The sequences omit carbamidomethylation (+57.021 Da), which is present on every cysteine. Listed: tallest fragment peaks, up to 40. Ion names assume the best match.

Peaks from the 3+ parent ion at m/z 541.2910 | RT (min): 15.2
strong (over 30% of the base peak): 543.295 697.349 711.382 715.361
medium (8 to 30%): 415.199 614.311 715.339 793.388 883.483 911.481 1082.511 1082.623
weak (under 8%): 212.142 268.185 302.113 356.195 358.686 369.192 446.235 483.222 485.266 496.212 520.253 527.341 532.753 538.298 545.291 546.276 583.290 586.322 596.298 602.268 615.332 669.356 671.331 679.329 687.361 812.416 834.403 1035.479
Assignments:
ion	m/z
y7(2+)	356.195
y4	446.235
b5	485.266
y5	543.295
b6-H2O	596.298
b6	614.311
a7	687.361
b7-H2O	697.349
y7	711.382
b7	715.361
b8	812.416
a9	883.483
b9	911.481
ID: KADGLETPVPAPPAMK - probable, 90%
Calculated mass: 1620.8545 Da; Intensity explained: 70%; Backbone bonds with an ion: 7 of 15; From protein: Uncharacterized protein (Amuc_1656, B2UM31); Neutral mass: 1620.851 Da

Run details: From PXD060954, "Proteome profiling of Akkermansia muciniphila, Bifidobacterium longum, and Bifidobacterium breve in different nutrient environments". The biological material was derived from Akkermansia muciniphila ATCC BAA-835. Experimental condition: strain: ATCC BAA-835; treatment: monoculture; medium: BHI base medium; material: cell pellet; time: 24 h. Peptides were generated by digestion with trypsin. The instrument was timsTOF Pro.